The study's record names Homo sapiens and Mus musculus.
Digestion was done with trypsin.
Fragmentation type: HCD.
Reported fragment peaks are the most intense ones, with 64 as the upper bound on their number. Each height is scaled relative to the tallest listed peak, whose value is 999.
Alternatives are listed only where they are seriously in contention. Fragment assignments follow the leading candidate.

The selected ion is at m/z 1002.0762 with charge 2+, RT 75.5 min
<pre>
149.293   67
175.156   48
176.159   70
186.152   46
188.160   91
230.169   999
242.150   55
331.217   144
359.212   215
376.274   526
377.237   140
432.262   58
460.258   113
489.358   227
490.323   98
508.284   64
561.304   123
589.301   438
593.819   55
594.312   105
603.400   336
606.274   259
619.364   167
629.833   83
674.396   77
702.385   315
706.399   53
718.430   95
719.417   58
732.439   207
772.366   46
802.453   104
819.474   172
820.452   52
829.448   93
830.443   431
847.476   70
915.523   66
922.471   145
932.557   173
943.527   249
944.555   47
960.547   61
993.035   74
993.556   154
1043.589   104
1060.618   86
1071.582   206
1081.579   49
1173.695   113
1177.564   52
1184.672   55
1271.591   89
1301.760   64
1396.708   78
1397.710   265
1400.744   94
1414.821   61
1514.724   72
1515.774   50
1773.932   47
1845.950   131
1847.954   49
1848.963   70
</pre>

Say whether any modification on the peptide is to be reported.
Yes. The peptide carries the following: a TMT 6/10/11-plex tag on the N-terminus and a TMT 6/10/11-plex tag on K13.

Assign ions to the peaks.
376.274 y1 +K(+229.16), 489.358 y2 +L, 603.400 y3 +N, 718.430 y4 +D, 819.474 y5 +T, 932.557 y6 +L, 1060.618 y7 +Q, 1173.695 y8 +L, 1301.760 y9 +Q, 359.212 b1 +(+229.16)-E, 460.258 b2 +T, 589.301 b3 +E, 702.385 b4 +L, 830.443 b5 +Q, 943.527 b6 +L, 1071.582 b7 +Q, 1184.672 b8 +L, 1400.744 b10 +TD, 802.453 y5-NH3, 1043.589 y7-NH3, 331.217 a1, 432.262 a2, 561.304 a3, 993.556 p-NH3++, 242.150 int. LQ, 230.169 whole tag

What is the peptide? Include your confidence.
* (+229.16)-ETELQLQLTDNLK(+229.16) | near certain, 99%

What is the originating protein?
FK506-binding protein 15 (Fkbp15, Q6P9Q6, Mus musculus), residues 664 to 676.

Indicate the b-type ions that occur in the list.
b1, b2, b3, b4, b5, b6, b7, b8 and b10.

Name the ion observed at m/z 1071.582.
For m/z 1071.582, the assignment is b7: the first 7 residues (ETELQLQ), charge 1+.

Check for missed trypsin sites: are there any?
Missed cleavages: none.